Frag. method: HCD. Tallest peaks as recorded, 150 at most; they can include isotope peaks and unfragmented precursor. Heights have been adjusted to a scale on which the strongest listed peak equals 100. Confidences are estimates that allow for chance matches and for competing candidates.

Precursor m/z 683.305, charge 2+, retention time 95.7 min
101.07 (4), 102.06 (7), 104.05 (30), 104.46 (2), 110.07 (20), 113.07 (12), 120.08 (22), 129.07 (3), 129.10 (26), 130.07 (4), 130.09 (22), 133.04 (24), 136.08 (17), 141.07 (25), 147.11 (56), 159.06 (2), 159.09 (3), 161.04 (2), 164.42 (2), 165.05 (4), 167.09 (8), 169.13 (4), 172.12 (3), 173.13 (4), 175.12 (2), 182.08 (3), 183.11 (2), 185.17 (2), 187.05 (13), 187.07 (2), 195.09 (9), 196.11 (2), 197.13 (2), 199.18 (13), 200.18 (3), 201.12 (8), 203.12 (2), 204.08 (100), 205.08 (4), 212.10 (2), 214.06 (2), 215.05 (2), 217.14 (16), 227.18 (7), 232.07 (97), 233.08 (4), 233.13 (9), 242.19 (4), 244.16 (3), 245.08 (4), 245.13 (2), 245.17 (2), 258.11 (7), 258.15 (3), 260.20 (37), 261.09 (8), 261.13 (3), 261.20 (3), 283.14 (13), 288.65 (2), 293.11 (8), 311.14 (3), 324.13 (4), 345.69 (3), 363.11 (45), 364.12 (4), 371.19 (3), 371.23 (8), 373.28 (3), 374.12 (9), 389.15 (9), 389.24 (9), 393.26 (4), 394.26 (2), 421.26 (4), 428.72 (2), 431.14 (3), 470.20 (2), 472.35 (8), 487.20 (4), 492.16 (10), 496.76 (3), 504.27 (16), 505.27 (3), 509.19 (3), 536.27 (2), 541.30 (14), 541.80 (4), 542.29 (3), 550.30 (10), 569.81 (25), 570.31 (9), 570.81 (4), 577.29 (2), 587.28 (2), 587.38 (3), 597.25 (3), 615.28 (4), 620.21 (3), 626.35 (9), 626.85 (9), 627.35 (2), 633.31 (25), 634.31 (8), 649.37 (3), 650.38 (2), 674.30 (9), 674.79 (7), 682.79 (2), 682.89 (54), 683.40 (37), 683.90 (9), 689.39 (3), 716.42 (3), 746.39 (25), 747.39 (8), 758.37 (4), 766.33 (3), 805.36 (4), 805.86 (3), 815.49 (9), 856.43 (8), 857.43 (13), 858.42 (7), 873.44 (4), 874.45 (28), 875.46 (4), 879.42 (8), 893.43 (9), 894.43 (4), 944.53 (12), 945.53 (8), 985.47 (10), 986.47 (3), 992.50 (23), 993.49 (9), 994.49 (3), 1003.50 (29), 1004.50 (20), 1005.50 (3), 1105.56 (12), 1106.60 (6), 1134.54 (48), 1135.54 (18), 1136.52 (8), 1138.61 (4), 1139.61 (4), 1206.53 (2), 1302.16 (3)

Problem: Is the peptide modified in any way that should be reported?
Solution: Yes (carbamidomethylation on C1).

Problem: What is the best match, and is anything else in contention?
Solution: C(+57.02)AMEQIEDEIK (0.99)

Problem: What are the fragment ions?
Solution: 101.07 -> imm Q, 102.06 -> imm E, 104.05 -> imm M, 129.10 -> y1-H2O, 130.09 -> y1-NH3, 133.04 -> a1, 147.11 -> y1, 204.08 -> a2, 205.08 -> a2 iso1, 214.06 -> b2-H2O, 232.07 -> b2, 233.08 -> b2 iso1, 242.19 -> y2-H2O, 245.08 -> internal-ED, 258.11 -> internal-EQ, 260.20 -> y2, 261.09 -> internal-ME, 261.20 -> y2 iso1, 363.11 -> b3, 364.12 -> b3 iso1, 371.23 -> y3-H2O, 374.12 -> internal-EDE, 389.15 -> internal-MEQ, 389.24 -> y3, 428.72 -> y7-H2O(2+), 487.20 -> internal-IEDE, 492.16 -> b4, 504.27 -> y4, 505.27 -> y4 iso1, 620.21 -> b5, 633.31 -> y5, 634.31 -> y5 iso1, 674.30 -> p-H2O(2+), 674.79 -> p-NH3(2+), 746.39 -> y6, 856.43 -> y7-H2O, 857.43 -> y7-NH3, 874.45 -> y7, 875.46 -> y7 iso1, 985.47 -> y8-H2O, 986.47 -> y8-H2O iso1, 1003.50 -> y8, 1004.50 -> y8 iso1, 1005.50 -> y8 iso2, 1134.54 -> y9, 1135.54 -> y9 iso1

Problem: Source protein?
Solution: Threonine--tRNA ligase 1, cytoplasmic (TARS1, P26639), residues 467 to 477.